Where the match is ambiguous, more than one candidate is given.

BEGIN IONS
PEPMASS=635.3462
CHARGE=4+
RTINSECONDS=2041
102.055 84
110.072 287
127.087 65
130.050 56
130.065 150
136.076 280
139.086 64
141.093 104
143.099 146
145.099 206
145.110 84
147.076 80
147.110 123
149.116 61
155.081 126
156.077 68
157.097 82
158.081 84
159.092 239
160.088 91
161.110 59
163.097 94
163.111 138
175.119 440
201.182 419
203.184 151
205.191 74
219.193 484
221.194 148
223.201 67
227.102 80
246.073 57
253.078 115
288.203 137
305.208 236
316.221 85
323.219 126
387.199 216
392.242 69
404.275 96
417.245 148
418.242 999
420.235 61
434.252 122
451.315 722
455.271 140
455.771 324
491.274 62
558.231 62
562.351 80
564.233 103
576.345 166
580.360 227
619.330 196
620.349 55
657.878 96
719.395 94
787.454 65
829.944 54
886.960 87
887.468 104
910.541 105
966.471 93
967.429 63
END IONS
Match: [+304.2054]-EGIDK[+304.2054]YTENNWEK[+304.2054] (almost certain)
Calculated mass: 2537.3530 Da; Precursor error: +1.1 ppm; Intensity explained: 24%; Cleavages seen: 9 of 12; Neutral mass: 2537.356 Da; Residues the ladder does not order: I3-D4, T7-N9
Annotated peaks: 102.055 [imm E] | 136.076 [imm Y] | 159.092 [imm W] | 434.252 [b1] | 451.315 [y1] | 491.274 [b2] | 562.351 [y2-H2O] | 576.345 [b5 2+] | 580.360 [y2] | 657.878 [b6 2+] | 719.395 [b4] | 829.944 [b9 2+] | 886.960 [b10 2+] | 887.468 [b10 2+ iso1]

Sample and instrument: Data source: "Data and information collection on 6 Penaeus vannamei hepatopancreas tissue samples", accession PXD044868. The sample under study is from Penaeus vannamei. Recorded for this sample: material: hepatopancreas; treatment: white spot syndrome virus infection; time: 12 h post infection. Protease: trypsin. The mass spectrometer was Q Exactive HF.